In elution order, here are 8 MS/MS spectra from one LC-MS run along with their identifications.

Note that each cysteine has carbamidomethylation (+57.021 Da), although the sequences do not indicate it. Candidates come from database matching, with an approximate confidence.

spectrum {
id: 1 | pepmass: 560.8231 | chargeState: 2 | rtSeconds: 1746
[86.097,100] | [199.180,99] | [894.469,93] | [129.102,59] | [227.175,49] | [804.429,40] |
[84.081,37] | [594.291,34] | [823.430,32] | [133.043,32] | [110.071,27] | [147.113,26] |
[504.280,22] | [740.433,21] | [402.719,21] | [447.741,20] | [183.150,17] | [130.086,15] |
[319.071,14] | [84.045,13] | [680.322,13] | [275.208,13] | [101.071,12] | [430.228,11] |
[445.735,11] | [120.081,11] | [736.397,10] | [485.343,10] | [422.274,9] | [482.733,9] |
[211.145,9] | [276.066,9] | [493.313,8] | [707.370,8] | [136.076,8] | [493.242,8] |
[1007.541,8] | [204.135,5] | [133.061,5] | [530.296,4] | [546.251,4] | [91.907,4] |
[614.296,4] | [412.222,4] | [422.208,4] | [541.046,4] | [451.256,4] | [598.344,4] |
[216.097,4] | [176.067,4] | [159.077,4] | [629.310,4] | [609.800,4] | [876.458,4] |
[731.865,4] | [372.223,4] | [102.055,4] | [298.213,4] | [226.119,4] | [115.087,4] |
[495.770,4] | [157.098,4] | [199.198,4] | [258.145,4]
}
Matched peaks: y1 147.113, y2 275.208, y3 422.274, y4 493.313, y6 736.397, y7 823.430, y7^2 412.222, y8 894.469, y8^2 447.741, y9 1007.541, y9^2 504.280, b2 227.175, b3 298.213, y1-18 129.102, y1-17 130.086, y8-18 876.458, y9-17^2 495.770, a2 199.180, int. AS 159.077, immonium E-18 84.045, immonium K-17 84.081, immonium L/I 86.097, immonium E 102.055, immonium F 120.081
Sequence: LLASNEAFKK
Estimated confidence: 99%
Runners-up: none close
Molecular formula: C51H85N13O15
Bond coverage: 8 of 9
Measured neutral mass: 1119.632 Da

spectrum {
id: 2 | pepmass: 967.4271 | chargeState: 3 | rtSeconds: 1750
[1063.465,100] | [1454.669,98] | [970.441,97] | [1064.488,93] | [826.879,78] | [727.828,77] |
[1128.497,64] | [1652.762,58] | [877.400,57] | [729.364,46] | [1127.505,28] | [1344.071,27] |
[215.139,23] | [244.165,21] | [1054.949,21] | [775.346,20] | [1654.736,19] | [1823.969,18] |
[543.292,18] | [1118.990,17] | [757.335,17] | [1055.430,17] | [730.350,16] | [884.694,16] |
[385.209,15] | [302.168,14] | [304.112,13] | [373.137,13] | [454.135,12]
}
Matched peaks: y2 244.165, y5 543.292, y11 1127.505, y14 1454.669, y14^2 727.828, y16 1652.762, y16^2 826.879, y17^2 877.400, y19^2 970.441, y21^2 1063.465, b2 215.139, b3 302.168, b7 775.346, y21-17^2 1054.949, y22-18^2 1118.990, b4-18 385.209, b7-18 757.335, int. STD 304.112, int. DQE 373.137
Sequence: TLSTDQEGEGETPTPTESSSHGEGQNPK
Estimated confidence: 90%
Runners-up: none close
Molecular formula: C116H182N34O53
Bond coverage: 10 of 27
Measured neutral mass: 2899.259 Da

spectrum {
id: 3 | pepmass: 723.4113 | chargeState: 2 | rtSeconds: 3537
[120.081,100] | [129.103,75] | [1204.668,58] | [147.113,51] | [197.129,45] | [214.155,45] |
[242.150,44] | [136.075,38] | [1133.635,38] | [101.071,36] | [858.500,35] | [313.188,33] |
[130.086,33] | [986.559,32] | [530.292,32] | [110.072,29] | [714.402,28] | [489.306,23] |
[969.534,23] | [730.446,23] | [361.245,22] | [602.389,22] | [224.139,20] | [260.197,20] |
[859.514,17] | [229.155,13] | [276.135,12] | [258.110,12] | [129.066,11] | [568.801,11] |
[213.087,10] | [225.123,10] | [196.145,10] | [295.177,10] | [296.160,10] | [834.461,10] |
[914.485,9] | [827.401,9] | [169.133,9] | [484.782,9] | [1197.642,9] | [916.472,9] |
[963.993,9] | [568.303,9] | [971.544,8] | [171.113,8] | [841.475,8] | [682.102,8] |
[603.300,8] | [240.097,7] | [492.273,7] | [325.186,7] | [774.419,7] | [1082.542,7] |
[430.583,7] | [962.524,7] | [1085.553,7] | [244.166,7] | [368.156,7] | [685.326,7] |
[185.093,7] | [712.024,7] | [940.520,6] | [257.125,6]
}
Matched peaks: y1 147.113, y2 260.197, y3 361.245, y4 489.306, y5 602.389, y6 730.446, y7 858.500, y8 986.559, y9 1133.635, y10 1204.668, b2 242.150, b3 313.188, y1-18 129.103, y1-17 130.086, y7-17 841.475, y8-17 969.534, y8-18^2 484.782, b2-18 224.139, b2-17 225.123, b3-18 295.177, b3-17 296.160, b7-17 827.401, a1 101.071, a2 214.155, prec-18^2 714.402, int. QQ 257.125, int. FQ 276.135, immonium F 120.081
Sequence: QLAFQQQIQTLK
Estimated confidence: 99%
Runners-up: none close
Molecular formula: C65H108N18O19
Bond coverage: 10 of 11
Measured neutral mass: 1444.808 Da

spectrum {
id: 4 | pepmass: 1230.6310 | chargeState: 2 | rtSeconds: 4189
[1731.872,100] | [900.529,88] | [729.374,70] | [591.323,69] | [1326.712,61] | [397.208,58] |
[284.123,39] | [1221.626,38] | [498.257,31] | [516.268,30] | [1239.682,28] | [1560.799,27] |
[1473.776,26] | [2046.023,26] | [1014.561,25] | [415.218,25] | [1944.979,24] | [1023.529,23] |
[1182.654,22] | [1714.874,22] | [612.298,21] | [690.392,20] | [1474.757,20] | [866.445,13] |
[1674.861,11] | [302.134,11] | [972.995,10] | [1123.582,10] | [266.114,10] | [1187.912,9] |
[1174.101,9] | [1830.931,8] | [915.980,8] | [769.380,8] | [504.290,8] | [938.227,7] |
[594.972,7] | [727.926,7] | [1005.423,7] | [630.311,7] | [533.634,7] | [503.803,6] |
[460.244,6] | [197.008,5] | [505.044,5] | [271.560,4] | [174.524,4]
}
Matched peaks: y4 504.290, y5 591.323, y6 690.392, y8 900.529, y9 1014.561, y11 1182.654, y12 1239.682, y13 1326.712, y14 1473.776, y15 1560.799, y16 1674.861, y17 1731.872, y17^2 866.445, y18 1830.931, y18^2 915.980, y19 1944.979, y19^2 972.995, y20 2046.023, y20^2 1023.529, y22^2 1123.582, y23^2 1174.101, b3 302.134, b4 415.218, b5 516.268, b6 630.311, b7 729.374, y17-17 1714.874, b3-18 284.123, b4-18 397.208, b5-18 498.257, b6-18 612.298, b8-17 769.380, prec-18^2 1221.626
Sequence: (ac)-ATSLTNVGNSFSGPANPLVSRSNK
Estimated confidence: 99%
Runners-up: none close
Molecular formula: C104H170N32O37
Bond coverage: 18 of 23
Measured neutral mass: 2459.247 Da

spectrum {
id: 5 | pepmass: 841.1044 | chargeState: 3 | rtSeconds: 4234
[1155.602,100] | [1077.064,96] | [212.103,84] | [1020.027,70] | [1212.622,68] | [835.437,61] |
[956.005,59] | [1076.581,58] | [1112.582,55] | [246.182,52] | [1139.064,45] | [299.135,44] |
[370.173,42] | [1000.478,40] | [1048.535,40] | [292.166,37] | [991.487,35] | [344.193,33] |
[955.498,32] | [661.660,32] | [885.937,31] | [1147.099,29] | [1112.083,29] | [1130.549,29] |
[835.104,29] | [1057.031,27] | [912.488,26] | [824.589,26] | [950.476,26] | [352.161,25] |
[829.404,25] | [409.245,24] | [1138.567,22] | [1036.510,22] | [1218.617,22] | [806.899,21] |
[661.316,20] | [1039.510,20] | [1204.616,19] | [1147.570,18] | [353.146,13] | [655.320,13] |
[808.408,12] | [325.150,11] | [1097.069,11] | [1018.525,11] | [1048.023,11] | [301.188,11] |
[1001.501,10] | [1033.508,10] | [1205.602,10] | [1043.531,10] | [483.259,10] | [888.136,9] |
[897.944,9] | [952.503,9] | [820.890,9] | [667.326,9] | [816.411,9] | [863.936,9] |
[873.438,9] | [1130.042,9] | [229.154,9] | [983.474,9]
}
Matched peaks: y2 246.182, y3 409.245, y16^2 955.498, y17^2 1020.027, y18^2 1076.581, y19^2 1112.083, y20^2 1155.602, y21^2 1212.622, b2 212.103, b3 299.135, b4 370.173, b5 483.259, b15^2 829.404, b16^2 885.937, b18^2 1000.478, b19^2 1057.031, b20^2 1138.567, y2-17 229.154, y20-17^2 1147.099, b4-18 352.161, b4-17 353.146, b15-17^2 820.890, b18-18^2 991.487, b19-18^2 1048.023, b20-17^2 1130.042, prec-18^3 835.104, prec-17^3 835.437, int. YK 292.166, y16^2+i 956.005, y19^2+i 1112.582, b20^2+i 1139.064
Sequence: PNSALESCSFARHSLLQTLYKV
Estimated confidence: 99%
Runners-up: none close
Molecular formula: C111H177N31O34S
Bond coverage: 11 of 21
Measured neutral mass: 2520.291 Da

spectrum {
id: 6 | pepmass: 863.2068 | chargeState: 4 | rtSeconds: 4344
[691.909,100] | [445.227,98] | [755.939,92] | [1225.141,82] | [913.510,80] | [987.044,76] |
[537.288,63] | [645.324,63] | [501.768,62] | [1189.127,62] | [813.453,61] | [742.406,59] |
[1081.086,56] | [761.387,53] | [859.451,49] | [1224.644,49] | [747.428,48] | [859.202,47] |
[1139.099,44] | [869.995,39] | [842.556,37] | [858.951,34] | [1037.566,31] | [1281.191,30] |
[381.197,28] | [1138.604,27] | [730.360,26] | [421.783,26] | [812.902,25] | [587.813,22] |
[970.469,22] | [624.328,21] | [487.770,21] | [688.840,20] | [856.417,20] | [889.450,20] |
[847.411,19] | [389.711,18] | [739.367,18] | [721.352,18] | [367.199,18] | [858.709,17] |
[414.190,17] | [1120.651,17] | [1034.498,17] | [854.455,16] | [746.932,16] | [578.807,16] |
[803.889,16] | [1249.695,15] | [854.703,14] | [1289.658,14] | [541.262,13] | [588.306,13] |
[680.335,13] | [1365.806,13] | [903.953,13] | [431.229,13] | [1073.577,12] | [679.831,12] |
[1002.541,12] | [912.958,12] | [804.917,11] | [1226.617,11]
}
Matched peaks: y7 842.556, y7^2 421.783, y13^2 691.909, y14^2 755.939, y15^2 813.453, y16^2 869.995, y17^2 913.510, y18^2 987.044, y19^2 1037.566, y20^2 1081.086, y21^2 1138.604, y22^2 1189.127, y23^2 1224.644, y24^2 1281.191, y24^3 854.455, b3 414.190, b5 624.328, b6 761.387, b6^2 381.197, b7 889.450, b7^2 445.227, b8 1002.541, b8^2 501.768, b9 1073.577, b9^2 537.288, b10^2 587.813, b11^2 645.324, b12^2 688.840, b13^2 739.367, b14^2 812.902, b15^2 856.417, b16^2 912.958, b17^2 970.469, b18^2 1034.498, y14-18^2 746.932, y14-17^2 747.428, b10-18^2 578.807, b12-18^2 679.831, b12-17^2 680.335, b13-18^2 730.360, b14-18^2 803.889, b15-18^2 847.411, b16-18^2 903.953, prec-18^4 858.709, prec-17^4 858.951, int. PGGTLD 541.262, prec-17^4+i 859.202, prec-17^4+2i 859.451, y21^2+i 1139.099, y23^2+i 1225.141
Sequence: PCRPLHQLATDSTFSLDQPGGTLDLTLIRAR
Estimated confidence: 99%
Runners-up: none close
Molecular formula: C149H245N45O47S
Bond coverage: 16 of 30
Measured neutral mass: 3448.798 Da

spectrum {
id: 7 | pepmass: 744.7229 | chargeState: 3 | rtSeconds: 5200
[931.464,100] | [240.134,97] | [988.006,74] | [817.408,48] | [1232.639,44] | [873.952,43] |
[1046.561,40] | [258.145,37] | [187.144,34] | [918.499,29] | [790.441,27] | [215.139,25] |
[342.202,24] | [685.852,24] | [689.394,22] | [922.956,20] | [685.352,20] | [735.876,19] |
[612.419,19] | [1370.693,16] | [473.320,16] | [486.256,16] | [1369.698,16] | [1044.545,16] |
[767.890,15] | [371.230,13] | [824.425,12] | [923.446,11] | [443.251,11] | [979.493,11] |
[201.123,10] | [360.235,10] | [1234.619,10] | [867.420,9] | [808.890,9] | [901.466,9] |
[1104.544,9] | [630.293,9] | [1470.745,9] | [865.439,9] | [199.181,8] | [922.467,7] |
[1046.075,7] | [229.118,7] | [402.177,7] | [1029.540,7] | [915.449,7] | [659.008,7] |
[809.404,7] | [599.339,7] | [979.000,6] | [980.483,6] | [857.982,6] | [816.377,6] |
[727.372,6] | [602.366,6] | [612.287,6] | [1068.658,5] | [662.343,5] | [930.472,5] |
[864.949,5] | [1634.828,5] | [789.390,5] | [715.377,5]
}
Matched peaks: y3 360.235, y4 473.320, y5 602.366, y6 689.394, y7 790.441, y8 918.499, y9 1046.561, y10 1232.639, y11 1369.698, y11^2 685.352, y12 1470.745, y12^2 735.876, y13^2 817.408, y14^2 873.952, y15^2 931.464, y16^2 988.006, y16^3 659.008, y17^2 1044.545, b2 258.145, b3 371.230, b4 486.256, b5 599.339, y8-17 901.466, y9-17 1029.540, y13-17^2 808.890, y14-18^2 864.949, y14-17^2 865.439, y15-17^2 922.956, y16-18^2 979.000, y16-17^2 979.493, b2-18 240.134, int. LD-28 201.123, int. LD 229.118, int. LLD 342.202, int. YTH 402.177, y11^2+i 685.852, y11+i 1370.693
Sequence: (carb)-TLLDIYTHWQQTSELGRK
Estimated confidence: 99%
Runners-up: none close
Molecular formula: C99H154N28O31
Bond coverage: 15 of 17
Measured neutral mass: 2231.147 Da

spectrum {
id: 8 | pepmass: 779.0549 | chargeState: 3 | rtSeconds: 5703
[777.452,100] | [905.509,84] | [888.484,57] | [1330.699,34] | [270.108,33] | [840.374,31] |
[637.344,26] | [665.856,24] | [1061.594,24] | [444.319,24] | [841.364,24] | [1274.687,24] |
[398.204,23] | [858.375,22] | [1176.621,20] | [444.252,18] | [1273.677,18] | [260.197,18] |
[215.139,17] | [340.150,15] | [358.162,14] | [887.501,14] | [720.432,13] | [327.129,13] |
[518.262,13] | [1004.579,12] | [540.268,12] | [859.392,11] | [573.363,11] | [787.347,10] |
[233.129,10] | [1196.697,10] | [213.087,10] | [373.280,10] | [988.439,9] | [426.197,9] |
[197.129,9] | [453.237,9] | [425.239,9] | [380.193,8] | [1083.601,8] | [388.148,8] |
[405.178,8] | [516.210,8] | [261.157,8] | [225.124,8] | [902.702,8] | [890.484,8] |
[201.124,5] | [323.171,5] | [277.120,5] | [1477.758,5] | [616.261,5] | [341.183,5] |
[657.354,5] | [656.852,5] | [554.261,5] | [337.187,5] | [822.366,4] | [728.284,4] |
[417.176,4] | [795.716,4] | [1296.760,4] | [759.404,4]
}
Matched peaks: y2 260.197, y3 373.280, y4 444.319, y5 573.363, y6 720.432, y7 777.452, y8 905.509, y9 1004.579, y10 1061.594, y11 1176.621, y12 1273.677, y12^2 637.344, y13 1330.699, y13^2 665.856, y14 1477.758, b3 358.162, b7 787.347, b8 858.375, y8-18 887.501, y8-17 888.484, y8-18^2 444.252, y13-18^2 656.852, b2-18 225.124, b3-18 340.150, b4-18 453.237, b5-18 540.268, b8-18 840.374, b8-17 841.364, a2 215.139, int. LS 201.124, int. PD 213.087, int. GPD 270.108, int. FE 277.120, int. GPDG 327.129, int. SDNA 388.148, int. GFEA 405.178, int. FGPD 417.176, int. PDGVQG 554.261, y13-18^2+i 657.354, y12+i 1274.687
Sequence: ELDLSDNAFGPDGVQGFEALLK
Estimated confidence: 99%
Runners-up: none close
Molecular formula: C104H159N25O36
Bond coverage: 15 of 21
Measured neutral mass: 2334.143 Da

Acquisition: The sample derives from Homo sapiens. The sample: strain: U2OS; treatment: untreated; time: 0 h; extract: His10-SUMO-2 conjugate purification (denaturing). Fragmentation used: HCD.